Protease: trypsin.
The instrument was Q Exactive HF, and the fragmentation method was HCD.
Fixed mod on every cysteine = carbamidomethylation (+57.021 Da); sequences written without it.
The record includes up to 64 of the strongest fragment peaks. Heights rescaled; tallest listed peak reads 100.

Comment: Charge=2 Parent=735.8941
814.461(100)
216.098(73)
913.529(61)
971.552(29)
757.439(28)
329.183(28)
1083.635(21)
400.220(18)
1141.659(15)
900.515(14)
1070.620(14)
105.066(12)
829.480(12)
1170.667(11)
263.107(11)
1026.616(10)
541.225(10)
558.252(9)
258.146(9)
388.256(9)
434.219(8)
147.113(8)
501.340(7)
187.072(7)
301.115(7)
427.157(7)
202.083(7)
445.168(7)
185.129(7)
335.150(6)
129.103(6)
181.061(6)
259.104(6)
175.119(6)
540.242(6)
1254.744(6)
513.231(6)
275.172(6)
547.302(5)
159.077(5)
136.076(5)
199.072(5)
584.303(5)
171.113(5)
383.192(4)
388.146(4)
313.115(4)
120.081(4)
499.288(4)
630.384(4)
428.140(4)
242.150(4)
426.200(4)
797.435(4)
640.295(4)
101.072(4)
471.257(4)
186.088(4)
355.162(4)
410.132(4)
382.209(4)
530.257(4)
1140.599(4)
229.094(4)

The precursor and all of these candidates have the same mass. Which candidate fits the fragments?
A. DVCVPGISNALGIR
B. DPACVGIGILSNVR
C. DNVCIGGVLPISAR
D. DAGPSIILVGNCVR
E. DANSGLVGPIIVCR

E fits best. How many b and y ions does each candidate match? 3 for A, 1 for B, 1 for C, 3 for D and 15 for E.

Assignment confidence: firm, 99%
Fragment annotation:
y(1): 175.12
y(2): 335.15
y(3): 434.22
y(4): 547.30
y(6): 757.44
y(7): 814.46
y(8): 913.53
y(9): 1026.62
y(10): 1083.64
y(11): 1170.67
b(2): 187.07
b(3): 301.12
b(4): 388.15
b(5): 445.17
b(6): 558.25
y(7)-NH3: 797.44
b(5)-H2O: 427.16
b(5)-NH3: 428.14
b(6)-H2O: 540.24
b(6)-NH3: 541.23
b(7)-NH3: 640.30
a(2): 159.08
a(6): 530.26
internal GL: 171.11
internal AN: 186.09
internal NS: 202.08
internal SGL: 258.15
internal NSG: 259.10
Apparently also in the isolation window: SQIAVAAAQELLQK [z=2] - y(1) 147.11, b(2) 216.10, y(2) 275.17, b(3) 329.18, y(3) 388.26, b(4) 400.22, b(5) 499.29, y(4) 501.34, y(5) 630.38, y(7) 829.48, y(8) 900.52, y(9) 971.55, y(10) 1070.62, y(11) 1141.66, y(12) 1254.74